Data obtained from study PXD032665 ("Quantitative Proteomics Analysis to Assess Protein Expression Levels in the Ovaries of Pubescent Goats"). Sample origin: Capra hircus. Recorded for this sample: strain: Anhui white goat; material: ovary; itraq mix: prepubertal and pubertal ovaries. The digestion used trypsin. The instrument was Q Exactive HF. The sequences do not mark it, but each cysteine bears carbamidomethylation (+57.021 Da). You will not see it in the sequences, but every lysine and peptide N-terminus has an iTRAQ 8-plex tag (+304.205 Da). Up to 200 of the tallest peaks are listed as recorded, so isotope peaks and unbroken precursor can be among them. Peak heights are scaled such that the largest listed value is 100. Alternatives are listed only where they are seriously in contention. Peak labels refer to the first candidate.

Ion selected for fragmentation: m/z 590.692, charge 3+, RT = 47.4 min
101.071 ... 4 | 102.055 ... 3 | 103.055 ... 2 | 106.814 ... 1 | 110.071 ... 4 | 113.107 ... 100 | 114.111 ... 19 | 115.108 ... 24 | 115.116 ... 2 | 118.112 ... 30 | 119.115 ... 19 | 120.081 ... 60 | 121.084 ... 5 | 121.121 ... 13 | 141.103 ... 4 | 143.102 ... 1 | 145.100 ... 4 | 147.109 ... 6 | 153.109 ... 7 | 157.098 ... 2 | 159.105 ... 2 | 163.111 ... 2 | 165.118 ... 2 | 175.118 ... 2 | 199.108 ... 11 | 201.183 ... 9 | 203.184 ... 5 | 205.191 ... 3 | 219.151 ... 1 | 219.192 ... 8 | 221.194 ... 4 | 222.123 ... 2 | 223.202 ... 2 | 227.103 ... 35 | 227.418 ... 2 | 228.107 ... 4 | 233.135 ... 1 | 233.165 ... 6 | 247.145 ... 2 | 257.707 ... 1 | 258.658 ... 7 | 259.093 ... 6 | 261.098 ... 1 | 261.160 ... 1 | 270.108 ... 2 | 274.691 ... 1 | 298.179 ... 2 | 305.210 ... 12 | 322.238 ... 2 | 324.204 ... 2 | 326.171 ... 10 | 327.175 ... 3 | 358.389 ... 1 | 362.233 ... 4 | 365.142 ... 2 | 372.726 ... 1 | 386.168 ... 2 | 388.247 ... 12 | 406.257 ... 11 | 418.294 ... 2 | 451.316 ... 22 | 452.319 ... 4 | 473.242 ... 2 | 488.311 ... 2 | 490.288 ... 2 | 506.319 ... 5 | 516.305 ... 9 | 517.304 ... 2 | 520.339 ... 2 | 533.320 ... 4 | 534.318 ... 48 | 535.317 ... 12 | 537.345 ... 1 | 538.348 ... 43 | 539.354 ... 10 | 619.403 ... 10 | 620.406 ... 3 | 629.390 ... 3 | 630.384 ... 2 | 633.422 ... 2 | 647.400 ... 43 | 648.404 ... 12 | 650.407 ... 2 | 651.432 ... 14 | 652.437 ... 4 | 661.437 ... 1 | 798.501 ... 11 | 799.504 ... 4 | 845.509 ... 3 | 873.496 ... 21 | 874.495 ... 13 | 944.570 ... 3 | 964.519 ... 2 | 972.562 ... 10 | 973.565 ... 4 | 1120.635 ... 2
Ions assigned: 451.316 y1; 538.348 y2; 651.432 y3; 798.501 y4; 406.257 b1; 534.318 b2; 647.400 b3; 873.496 b5; 972.562 b6; 520.339 y2-H2O; 633.422 y3-H2O; 516.305 b2-H2O; 629.390 b3-H2O; 506.319 a2; 619.403 a3; 944.570 a6; 199.108 PE-CO internal; 227.103 PE internal; 233.165 FL-CO internal; 247.145 VF internal; 261.160 FL internal; 326.171 PEV internal; 101.071 Imm-Q; 102.055 Imm-E; 305.210 cleaved tag; 113.107 reporter ion; 114.111 reporter ion; 115.108 reporter ion; 115.116 reporter ion; 118.112 reporter ion; 119.115 reporter ion; 121.121 reporter ion; 228.107 PE internal M+1; 327.175 PEV internal M+1; 452.319 y1 M+1; 517.304 b2-H2O M+1; 535.317 b2 M+1; 539.354 y2 M+1; 620.406 a3 M+1; 648.404 b3 M+1; 652.437 y3 M+1; 799.504 y4 M+1; 874.495 b5 M+1; 973.565 b6 M+1
Candidates, best first:
  TQIPEVFLSK, 99%
Calculated monoisotopic mass: 1769.0548 Da | Intensity explained: 75% | Cleavages seen: 8 of 9 | Protein match: Vitamin D-binding protein (GC, A0A8C2RP84) | Residues: 376-385 | Organism: Capra hircus